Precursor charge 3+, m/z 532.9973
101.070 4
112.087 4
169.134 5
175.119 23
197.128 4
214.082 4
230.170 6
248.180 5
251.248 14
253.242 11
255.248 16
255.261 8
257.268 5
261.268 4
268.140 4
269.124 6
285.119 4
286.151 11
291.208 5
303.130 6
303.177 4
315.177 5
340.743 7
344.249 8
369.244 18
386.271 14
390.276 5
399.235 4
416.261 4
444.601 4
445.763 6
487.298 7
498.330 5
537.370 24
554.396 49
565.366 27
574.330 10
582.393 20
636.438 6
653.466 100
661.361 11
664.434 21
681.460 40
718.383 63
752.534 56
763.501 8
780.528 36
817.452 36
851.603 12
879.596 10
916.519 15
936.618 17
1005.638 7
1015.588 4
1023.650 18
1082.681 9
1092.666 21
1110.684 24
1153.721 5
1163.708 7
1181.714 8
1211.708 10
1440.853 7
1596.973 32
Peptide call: (+229.16)-RPVVVVGSSALQR (prob. 0.99)
Calculated monoisotopic mass: 1595.9674 Da; Share of listed intensity explained: 81%; Bond coverage: 11 of 12; Taxon: Cyprinodon variegatus; Neutral mass: 1595.970 Da; Residues the ladder does not order: P2-V3
Explained peaks:
101.07	Imm-Q
112.09	Imm-R-NH3
169.13	internal-PV-CO
175.12	y1
197.13	internal-PV
230.17	cleaved tag
286.15	y2-NH3
303.13	internal-GSSA
303.18	y2
386.27	b1
399.24	y3-NH3
416.26	y3
487.30	y4
554.40	a3
565.37	b3-NH3
574.33	y5
582.39	b3
653.47	a4
661.36	y6
664.43	b4-NH3
681.46	b4
718.38	y7
752.53	a5
763.50	b5-NH3
780.53	b5
817.45	y8
851.60	a6
879.60	b6
916.52	y9
936.62	b7
1005.64	b8-H2O
1015.59	y10
1023.65	b8
1082.68	a9
1092.67	b9-H2O
1110.68	b9
1153.72	a10
1163.71	b10-H2O
1181.71	b10
1211.71	y12
1596.97	prec

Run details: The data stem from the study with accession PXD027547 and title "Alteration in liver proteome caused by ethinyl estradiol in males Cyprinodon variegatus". Species of origin: Cyprinodon variegatus. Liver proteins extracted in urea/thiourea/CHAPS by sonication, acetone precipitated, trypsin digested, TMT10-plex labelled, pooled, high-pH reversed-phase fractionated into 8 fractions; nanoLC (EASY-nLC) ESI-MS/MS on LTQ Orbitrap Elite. Conditions of this sample: run type: fraction series; material: liver; sex: male; TMT mix: 5 ethinyl estradiol 100 ng/L pools and 5 solvent control (DMSO) pools; time: 7 days exposure. Protease for the digest: trypsin. Which instrument? LTQ Orbitrap Elite.